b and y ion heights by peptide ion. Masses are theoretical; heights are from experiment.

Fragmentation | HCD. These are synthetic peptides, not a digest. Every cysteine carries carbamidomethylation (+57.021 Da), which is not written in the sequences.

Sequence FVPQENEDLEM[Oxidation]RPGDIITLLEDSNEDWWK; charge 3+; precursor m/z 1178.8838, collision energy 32
{147.113, 27%} y1
{247.144, 41%} b2
{333.192, 100%} y2
{519.271, 93%} y3
{634.298, 38%} y4
{763.341, 15%} y5
{964.416, 95%} y7
{1079.443, 63%} y8
{1094.039, 18%} y18++
{1167.557, 29%} y19++
{1208.485, 86%} y9
{1288.620, 20%} y21++
{1321.570, 85%} y10
{1346.134, 25%} y22++
{1434.654, 35%} y11
{1532.198, 34%} y25++
{1535.701, 51%} y12
{1644.754, 27%} y27++
{1761.869, 14%} y14

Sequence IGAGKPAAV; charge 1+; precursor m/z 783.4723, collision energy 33
{171.113, 34%} b2
{189.123, 10%} y2
{242.150, 21%} b3
{299.171, 57%} b4
{357.213, 97%} y4
{427.266, 100%} b5
{485.308, 21%} y5
{524.319, 23%} b6
{542.330, 13%} y6
{595.356, 24%} b7
{613.367, 10%} y7
{666.393, 48%} b8
{670.388, 9%} y8

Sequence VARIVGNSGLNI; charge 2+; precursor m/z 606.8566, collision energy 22
{132.102, 8%} y1
{171.113, 4%} b2
{246.145, 100%} y2
{327.214, 7%} b3
{359.229, 6%} y3
{399.235, 3%} b8++
{416.250, 4%} y4
{427.746, 14%} b9++
{440.298, 11%} b4
{484.288, 26%} b10++
{503.282, 9%} y5
{521.804, 2%} y10++
{539.366, 43%} b5
{541.309, 84%} b11++
{557.322, 1%} y11++
{596.388, 6%} b6
{617.325, 2%} y6
{674.347, 14%} y7
{710.431, 17%} b7
{773.415, 4%} y8
{797.463, 12%} b8
{854.484, 28%} b9
{886.499, 1%} y9
{967.568, 89%} b10
{1042.600, 2%} y10
{1081.611, 12%} b11

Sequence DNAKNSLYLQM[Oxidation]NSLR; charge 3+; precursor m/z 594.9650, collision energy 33
{175.119, 48%} y1
{230.077, 26%} b2
{288.203, 14%} y2
{301.114, 14%} b3
{315.646, 7%} b6++
{318.660, 5%} y5++
{372.188, 3%} b7++
{375.235, 28%} y3
{382.690, 12%} y6++
{429.209, 6%} b4
{439.232, 16%} y7++
{453.719, 4%} b8++
{489.278, 76%} y4
{543.252, 14%} b5
{630.284, 61%} b6
{636.313, 100%} y5
{647.808, 3%} b11++
{743.368, 72%} b7
{748.346, 17%} b13++
{764.372, 87%} y6
{834.430, 4%} y14++
{877.456, 47%} y7
{906.432, 45%} b8
{1019.516, 8%} b9
{1040.519, 15%} y8

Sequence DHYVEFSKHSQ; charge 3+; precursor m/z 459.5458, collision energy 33
{147.076, 23%} y1
{186.087, 1%} y3++
{234.108, 17%} y2
{250.135, 1%} y4++
{253.093, 100%} b2
{258.116, 1%} b4++
{293.651, 7%} y5++
{322.637, 1%} b5++
{367.185, 10%} y6++
{371.167, 19%} y3
{416.156, 44%} b3
{431.706, 2%} y7++
{439.688, 1%} b7++
{481.241, 4%} y8++
{499.262, 6%} y4
{515.225, 18%} b4
{562.772, 5%} y9++
{572.265, 2%} b9++
{586.294, 13%} y5
{615.781, 3%} b10++
{631.302, 1%} y10++
{644.267, 12%} b5
{733.363, 7%} y6
{791.336, 1%} b6
{862.405, 5%} y7
{878.368, 1%} b7
{961.474, 1%} y8
{1006.463, 1%} b8